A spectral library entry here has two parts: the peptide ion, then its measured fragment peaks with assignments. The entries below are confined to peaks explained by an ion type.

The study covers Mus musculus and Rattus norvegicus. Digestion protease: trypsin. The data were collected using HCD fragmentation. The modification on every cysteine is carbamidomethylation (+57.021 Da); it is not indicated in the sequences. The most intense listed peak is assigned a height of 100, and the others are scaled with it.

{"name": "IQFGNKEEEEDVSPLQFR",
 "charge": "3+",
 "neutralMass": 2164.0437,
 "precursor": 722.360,
 "data": [[101.072,7,"immonium Q"],[102.056,10,"immonium E"],[120.082,20,"immonium F"],[175.120,23,"y1"],[187.108,8,"internal VS"],[225.124,25,"b2-NH3"],[242.151,61,"b2"],[322.189,11,"y2"],[330.696,21,"y5²⁺"],[374.211,8,"y6²⁺"],[450.248,13,"y3"],[563.334,14,"y4"],[660.387,93,"y5"],[747.418,100,"y6"],[846.488,28,"y7"],[946.458,7,"b8"],[953.950,9,"y16-NH3²⁺"],[961.514,23,"y8"],[1017.980,7,"y17-NH3²⁺"],[1090.553,11,"y9"],[1219.593,9,"y10"],[1319.575,12,"b11"],[1348.640,10,"y11"]]}
Certainty: 0.99

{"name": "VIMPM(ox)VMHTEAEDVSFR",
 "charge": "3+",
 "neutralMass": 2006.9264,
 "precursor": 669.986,
 "data": [[104.054,15,"immonium M"],[120.081,14,"immonium F"],[175.119,7,"y1"],[185.166,100,"a2"],[213.161,68,"b2"],[245.098,17,"internal PM(ox)"],[344.165,16,"internal PM(ox)V"],[475.205,11,"internal MPM(ox)V"],[508.289,25,"y4"],[595.778,9,"y10²⁺"],[623.312,11,"y5"],[710.831,9,"y12²⁺"],[752.351,10,"y6"],[784.349,7,"y13²⁺"],[800.875,29,"y14-CH4SO²⁺"],[823.399,13,"y7"],[823.870,7,"y14-H2O²⁺"],[832.878,32,"y14²⁺"],[866.392,14,"y15-CH4SO²⁺"],[898.390,7,"y15²⁺"],[898.898,10,"y15²⁺ 13C"],[952.445,19,"y8"],[1053.489,25,"y9"],[1190.544,24,"y10"],[1321.580,9,"y11"],[1322.583,10,"y11 13C"],[1420.646,7,"y12"]]}
Certainty: 0.99